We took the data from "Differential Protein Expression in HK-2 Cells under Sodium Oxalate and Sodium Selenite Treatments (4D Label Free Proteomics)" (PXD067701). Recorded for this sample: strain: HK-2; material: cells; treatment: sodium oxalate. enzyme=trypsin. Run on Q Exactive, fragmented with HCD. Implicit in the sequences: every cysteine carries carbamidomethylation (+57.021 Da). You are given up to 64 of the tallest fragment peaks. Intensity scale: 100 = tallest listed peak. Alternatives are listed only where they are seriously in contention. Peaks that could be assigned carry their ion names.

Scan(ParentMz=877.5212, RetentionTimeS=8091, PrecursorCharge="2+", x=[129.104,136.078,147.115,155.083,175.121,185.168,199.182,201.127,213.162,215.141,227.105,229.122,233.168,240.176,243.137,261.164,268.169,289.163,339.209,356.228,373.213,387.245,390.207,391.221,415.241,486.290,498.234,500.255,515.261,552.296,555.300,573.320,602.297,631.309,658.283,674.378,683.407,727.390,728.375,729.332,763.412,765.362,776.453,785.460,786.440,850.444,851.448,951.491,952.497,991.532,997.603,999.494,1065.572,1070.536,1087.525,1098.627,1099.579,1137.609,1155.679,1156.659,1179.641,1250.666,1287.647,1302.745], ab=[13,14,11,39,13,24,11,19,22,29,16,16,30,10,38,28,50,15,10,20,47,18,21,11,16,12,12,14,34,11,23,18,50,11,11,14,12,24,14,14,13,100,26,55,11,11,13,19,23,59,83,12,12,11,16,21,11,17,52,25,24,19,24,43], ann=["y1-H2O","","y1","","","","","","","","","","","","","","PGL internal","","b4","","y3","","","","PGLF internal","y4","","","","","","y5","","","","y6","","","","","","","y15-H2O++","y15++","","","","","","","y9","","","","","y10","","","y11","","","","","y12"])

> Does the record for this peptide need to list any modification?
None to report.

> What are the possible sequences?
IAPGLFGTPLLTSLPEK (99%)

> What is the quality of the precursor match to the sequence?
Referenced to the computed m/z of 877.5086, the error is +14.4 ppm.

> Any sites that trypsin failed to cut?
The peptide contains none.

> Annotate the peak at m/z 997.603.
The annotation at m/z 997.603 is y9, which stands for the last 9 residues (PLLTSLPEK), charge 1+.

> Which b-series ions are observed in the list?
b4.